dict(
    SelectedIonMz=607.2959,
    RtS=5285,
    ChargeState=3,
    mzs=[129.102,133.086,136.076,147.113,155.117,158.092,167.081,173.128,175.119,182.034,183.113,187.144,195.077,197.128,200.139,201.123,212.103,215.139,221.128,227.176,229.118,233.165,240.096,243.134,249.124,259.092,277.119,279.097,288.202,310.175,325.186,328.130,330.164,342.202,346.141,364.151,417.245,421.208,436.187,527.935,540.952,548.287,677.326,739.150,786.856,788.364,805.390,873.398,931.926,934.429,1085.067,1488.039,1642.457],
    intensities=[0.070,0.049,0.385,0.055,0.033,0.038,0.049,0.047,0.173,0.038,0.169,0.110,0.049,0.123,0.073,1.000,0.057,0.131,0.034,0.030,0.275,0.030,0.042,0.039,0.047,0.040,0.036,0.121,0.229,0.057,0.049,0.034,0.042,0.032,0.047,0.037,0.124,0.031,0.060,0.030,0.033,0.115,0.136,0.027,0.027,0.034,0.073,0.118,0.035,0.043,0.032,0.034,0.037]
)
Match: DLLTQVSEEQEMELR
Confidence: very strong, 99%
Modified residues: none; Formula: C75H126N20O30S; Calculated monoisotopic mass: 1818.8669 Da; Precursor error: -0.6 ppm; Precursor neutral mass: 1818.866 Da; Order not shown by the fragments: D1-L2, T4-E8
Ion assignments: 175.119 = y1; 288.202 = y2; 417.245 = y3; 548.287 = y4; 677.326 = y5; 805.390 = y6; 934.429 = y7; 229.118 = b2; 342.202 = b3; 158.092 = y1-NH3; 330.164 = y5-H2O++; 788.364 = y6-NH3; 201.123 = a2; 187.144 = internal LT-CO; 197.128 = internal LT-H2O; 215.139 = internal LT; 227.176 = internal LL; 243.134 = internal EL; 259.092 = internal EE

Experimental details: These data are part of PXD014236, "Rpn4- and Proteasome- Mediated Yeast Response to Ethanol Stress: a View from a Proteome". The biological source of the sample is Saccharomyces cerevisiae. Sample details: medium: YPD. Protein cleavage by trypsin. The spectra were recorded on Q Exactive HF.